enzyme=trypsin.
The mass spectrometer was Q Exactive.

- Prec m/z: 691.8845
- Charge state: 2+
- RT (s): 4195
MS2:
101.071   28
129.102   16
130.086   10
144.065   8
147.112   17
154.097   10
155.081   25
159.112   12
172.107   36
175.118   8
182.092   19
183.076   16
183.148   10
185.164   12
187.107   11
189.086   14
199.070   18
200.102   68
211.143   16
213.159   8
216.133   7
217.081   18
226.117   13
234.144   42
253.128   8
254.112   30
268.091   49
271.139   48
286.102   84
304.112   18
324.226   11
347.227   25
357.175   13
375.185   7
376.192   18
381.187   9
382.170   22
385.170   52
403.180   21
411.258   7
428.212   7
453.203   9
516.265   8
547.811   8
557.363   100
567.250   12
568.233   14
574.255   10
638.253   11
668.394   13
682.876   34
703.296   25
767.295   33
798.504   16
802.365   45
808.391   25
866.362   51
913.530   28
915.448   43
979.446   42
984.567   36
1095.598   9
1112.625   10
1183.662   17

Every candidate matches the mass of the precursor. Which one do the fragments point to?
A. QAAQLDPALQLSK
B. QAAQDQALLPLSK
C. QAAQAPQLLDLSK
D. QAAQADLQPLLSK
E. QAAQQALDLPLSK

Answer: D

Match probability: 99%
Marked peaks:
- a(1), 101.071
- y(1)-18, 129.102
- y(1)-17, 130.086
- y(1), 147.112
- a(2), 172.107
- b(2)-18, 182.092
- b(2)-17, 183.076
- PL-28 internal, 183.148
- b(2), 200.102
- PL internal, 211.143
- y(2)-18, 216.133
- QP internal, 226.117
- y(2), 234.144
- b(3)-18, 253.128
- b(3)-17, 254.112
- b(3), 271.139
- PLL internal, 324.226
- y(3), 347.227
- DLQ internal, 357.175
- b(4)-18, 381.187
- b(4)-17, 382.170
- PLLS internal, 411.258
- QADL internal, 428.212
- b(5)-17, 453.203
- y(10)-18(2+), 547.811
- y(5), 557.363
- b(6)-18, 567.250
- b(6)-17, 568.233
- y(6)-17, 668.394
- precursor-18(2+), 682.876
- y(7), 798.504
- b(8)-18, 808.391
- y(8), 913.530
- y(9), 984.567
- y(10)-17, 1095.598
- y(10), 1112.625
- y(11), 1183.662
Likely co-fragmented peptide: DTSVIVEM(ox)DNSR [z=2] - y(1) 175.118, b(2) 217.081, b(3) 304.112, y(3) 376.192, b(4) 403.180, b(5) 516.265, y(5) 638.253, y(6) 767.295, y(7) 866.362, y(8) 979.446